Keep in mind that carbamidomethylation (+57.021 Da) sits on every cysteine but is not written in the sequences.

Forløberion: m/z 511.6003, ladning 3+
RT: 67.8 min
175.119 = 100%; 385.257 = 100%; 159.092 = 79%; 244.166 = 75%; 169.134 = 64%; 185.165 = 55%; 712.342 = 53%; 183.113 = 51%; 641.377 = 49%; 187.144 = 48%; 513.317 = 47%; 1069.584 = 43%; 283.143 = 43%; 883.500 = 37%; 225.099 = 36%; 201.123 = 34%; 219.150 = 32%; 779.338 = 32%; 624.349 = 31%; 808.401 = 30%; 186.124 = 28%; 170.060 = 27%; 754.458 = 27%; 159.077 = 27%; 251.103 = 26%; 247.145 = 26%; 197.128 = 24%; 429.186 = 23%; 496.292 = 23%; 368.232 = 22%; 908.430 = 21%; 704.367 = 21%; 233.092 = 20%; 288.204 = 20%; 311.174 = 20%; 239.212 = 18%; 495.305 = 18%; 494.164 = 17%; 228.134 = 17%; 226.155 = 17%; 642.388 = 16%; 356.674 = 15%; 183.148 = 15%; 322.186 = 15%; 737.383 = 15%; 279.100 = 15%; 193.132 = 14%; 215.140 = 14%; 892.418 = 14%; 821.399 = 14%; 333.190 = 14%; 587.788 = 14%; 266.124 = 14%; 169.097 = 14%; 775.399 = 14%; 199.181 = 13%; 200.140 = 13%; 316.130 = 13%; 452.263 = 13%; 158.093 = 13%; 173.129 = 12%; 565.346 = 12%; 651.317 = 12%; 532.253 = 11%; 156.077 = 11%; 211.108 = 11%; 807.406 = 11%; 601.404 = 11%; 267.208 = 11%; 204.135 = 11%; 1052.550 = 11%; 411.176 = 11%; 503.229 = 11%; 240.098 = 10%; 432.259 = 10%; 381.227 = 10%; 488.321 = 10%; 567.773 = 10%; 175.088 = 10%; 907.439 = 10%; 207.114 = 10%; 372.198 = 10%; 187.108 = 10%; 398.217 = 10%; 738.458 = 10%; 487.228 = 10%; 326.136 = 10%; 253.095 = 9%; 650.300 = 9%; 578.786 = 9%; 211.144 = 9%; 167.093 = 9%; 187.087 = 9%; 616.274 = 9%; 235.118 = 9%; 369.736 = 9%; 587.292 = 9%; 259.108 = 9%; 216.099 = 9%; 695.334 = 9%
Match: YDGKWEIQQPIR
Reliability: 0.99
Mods: none
Monoisotopic mass: 1531.7783 Da
Bond coverage: 9 of 11
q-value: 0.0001
Species: Bombyx mori
Precursor neutral mass: 1531.779 Da
Fragment matches: y1-NH3 158.09, immonium W 159.09, y1 175.12, y3++ 193.13, a2 251.10, b2 279.10, y2 288.20, y3-NH3 368.23, y3 385.26, internal DGKW 487.23, y4-H2O 495.31, y4-NH3 496.29, y4 513.32, y5-NH3 624.35, y5 641.38, b5 650.30, y6 754.46, b6 779.34, y7 883.50, b7 892.42, y8-NH3 1052.55, y8 1069.58

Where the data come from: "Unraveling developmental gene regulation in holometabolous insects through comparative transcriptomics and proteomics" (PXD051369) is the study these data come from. Sampled organism(s): Bombyx mori. Experimental condition: material: whole animal; time: egg, freshly laid (white); stage: egg. Digest: trypsin. Fragmentation was carried out by HCD, with Orbitrap Exploris 480 as the instrument.